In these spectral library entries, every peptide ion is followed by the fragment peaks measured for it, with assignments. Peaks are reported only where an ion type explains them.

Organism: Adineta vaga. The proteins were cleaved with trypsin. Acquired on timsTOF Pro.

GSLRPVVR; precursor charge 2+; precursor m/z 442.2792
1. 240.131 / 36 [b3-H2O]
2. 256.155 / 14 [b5 2+]
3. 257.163 / 41 [y2-NH3]
4. 258.146 / 17 [b3]
5. 305.197 / 19 [y5-NH3 2+]
6. 313.710 / 21 [y5 2+]
7. 353.232 / 18 [int. RPV]
8. 357.228 / 19 [int. SLR]
9. 361.737 / 20 [y6-NH3 2+]
10. 370.254 / 20 [y6 2+]
11. 373.257 / 55 [y3]
12. 386.253 / 55 [a4]
13. 397.219 / 27 [b4-NH3]
14. 414.248 / 261 [b4]
15. 433.273 / 127 [parent-H2O 2+]
16. 433.769 / 130 [parent-NH3 2+]
17. 452.299 / 22 [y4-H2O]
18. 453.285 / 89 [y4-NH3]
19. 470.309 / 1000 [y4]
20. 511.302 / 19 [b5]
21. 582.372 / 255 [a6]
22. 592.358 / 87 [b6-H2O]
23. 593.352 / 49 [b6-NH3]
24. 609.382 / 382 [y5-NH3]
25. 610.374 / 362 [b6]
26. 626.417 / 18 [y5]
27. 681.442 / 336 [a7]
28. 691.426 / 18 [b7-H2O]
29. 709.437 / 235 [b7]
30. 722.464 / 225 [y6-NH3]
Conf.: 99%